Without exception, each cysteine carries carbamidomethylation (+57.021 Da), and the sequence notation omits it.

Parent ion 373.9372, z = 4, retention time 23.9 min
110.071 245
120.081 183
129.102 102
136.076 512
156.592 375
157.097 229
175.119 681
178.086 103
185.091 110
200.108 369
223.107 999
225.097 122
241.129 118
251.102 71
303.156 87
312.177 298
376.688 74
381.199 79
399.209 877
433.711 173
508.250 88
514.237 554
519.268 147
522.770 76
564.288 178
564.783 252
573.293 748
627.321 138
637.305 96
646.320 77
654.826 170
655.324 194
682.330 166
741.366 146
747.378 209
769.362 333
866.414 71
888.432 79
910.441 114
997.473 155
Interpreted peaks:
110.071,imm(H)
120.081,imm(F)
136.076,imm(Y)
156.592,y2²⁺
157.097,a2
175.119,y1
185.091,b2
200.108,y3²⁺
223.107,internal SY-CO
225.097,internal SH
251.102,internal SY
303.156,b5²⁺
312.177,y2
376.688,b6²⁺
381.199,y3-H2O
399.209,y3
433.711,b7²⁺
508.250,internal SYTR
514.237,y4
519.268,internal TRFN
522.770,y8²⁺
564.288,y9-H2O²⁺
564.783,y9-NH3²⁺
573.293,y9²⁺
627.321,y5
654.826,y10²⁺
655.324,y10²⁺+i
741.366,y6
866.414,b7
888.432,y7
Candidate: PSYTRFNLDSHR
How sure: 0.99
Other candidates: none found
Elemental formula: C65H97N21O20
Calculated monoisotopic mass: 1491.7219 Da
Mass error: -1.5 ppm
Matched intensity: 85%
Backbone bonds with an ion: 10 of 11

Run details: Sample conditions: run type: standard. Dissociation method: HCD. Source: synthetic peptides.